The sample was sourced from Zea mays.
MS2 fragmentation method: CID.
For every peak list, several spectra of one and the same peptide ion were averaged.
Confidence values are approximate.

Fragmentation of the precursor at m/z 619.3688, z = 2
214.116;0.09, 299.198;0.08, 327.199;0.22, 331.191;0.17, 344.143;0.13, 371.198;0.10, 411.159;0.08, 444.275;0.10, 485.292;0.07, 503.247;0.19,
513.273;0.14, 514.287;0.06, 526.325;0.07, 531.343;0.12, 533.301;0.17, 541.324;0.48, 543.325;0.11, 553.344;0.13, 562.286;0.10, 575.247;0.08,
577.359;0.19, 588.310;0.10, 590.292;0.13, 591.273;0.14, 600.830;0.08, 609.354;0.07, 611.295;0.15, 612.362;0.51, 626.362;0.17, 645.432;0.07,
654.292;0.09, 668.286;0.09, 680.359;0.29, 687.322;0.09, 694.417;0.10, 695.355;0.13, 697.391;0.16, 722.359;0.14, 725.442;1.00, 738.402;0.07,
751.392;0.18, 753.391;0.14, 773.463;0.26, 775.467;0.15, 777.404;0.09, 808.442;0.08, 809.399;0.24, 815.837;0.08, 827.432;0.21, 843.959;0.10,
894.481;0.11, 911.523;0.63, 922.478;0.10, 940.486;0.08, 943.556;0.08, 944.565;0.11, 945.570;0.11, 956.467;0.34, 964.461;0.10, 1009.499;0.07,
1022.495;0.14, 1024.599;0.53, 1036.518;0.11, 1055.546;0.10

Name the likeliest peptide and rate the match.
NVLWLAPLPSK
Estimated confidence: 99%
Also possible: nothing close

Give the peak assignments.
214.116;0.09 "b2", 299.198;0.08 "a3", 327.199;0.22 "b3", 331.191;0.17 "y3", 344.143;0.13 "none", 371.198;0.10 "internal WLA", 411.159;0.08 "none", 444.275;0.10 "y4", 485.292;0.07 "none", 503.247;0.19 "none",
513.273;0.14 "b4", 514.287;0.06 "none", 526.325;0.07 "none", 531.343;0.12 "none", 533.301;0.17 "none", 541.324;0.48 "y5", 543.325;0.11 "none", 553.344;0.13 "y10-H2O(2+)", 562.286;0.10 "none", 575.247;0.08 "none",
577.359;0.19 "none", 588.310;0.10 "none", 590.292;0.13 "none", 591.273;0.14 "none", 600.830;0.08 "none", 609.354;0.07 "none", 611.295;0.15 "none", 612.362;0.51 "y6", 626.362;0.17 "b5", 645.432;0.07 "none",
654.292;0.09 "none", 668.286;0.09 "none", 680.359;0.29 "b6-NH3", 687.322;0.09 "none", 694.417;0.10 "none", 695.355;0.13 "none", 697.391;0.16 "b6", 722.359;0.14 "none", 725.442;1.00 "y7", 738.402;0.07 "none",
751.392;0.18 "none", 753.391;0.14 "none", 773.463;0.26 "none", 775.467;0.15 "none", 777.404;0.09 "b7-NH3", 808.442;0.08 "none", 809.399;0.24 "none", 815.837;0.08 "none", 827.432;0.21 "none", 843.959;0.10 "none",
894.481;0.11 "y8-NH3", 911.523;0.63 "y8", 922.478;0.10 "none", 940.486;0.08 "none", 943.556;0.08 "none", 944.565;0.11 "none", 945.570;0.11 "none", 956.467;0.34 "none", 964.461;0.10 "none", 1009.499;0.07 "none",
1022.495;0.14 "none", 1024.599;0.53 "y9", 1036.518;0.11 "none", 1055.546;0.10 "none"

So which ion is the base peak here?
m/z 725.442, ion y7, the last 7 residues (LAPLPSK), charge 1+.

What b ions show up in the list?
b2, b3, b4, b5 and b6.

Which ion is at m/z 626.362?
m/z 626.362 corresponds to b5, i.e. the first 5 residues (NVLWL), charge 1+.

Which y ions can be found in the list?
y3, y4, y5, y6, y7, y8 and y9.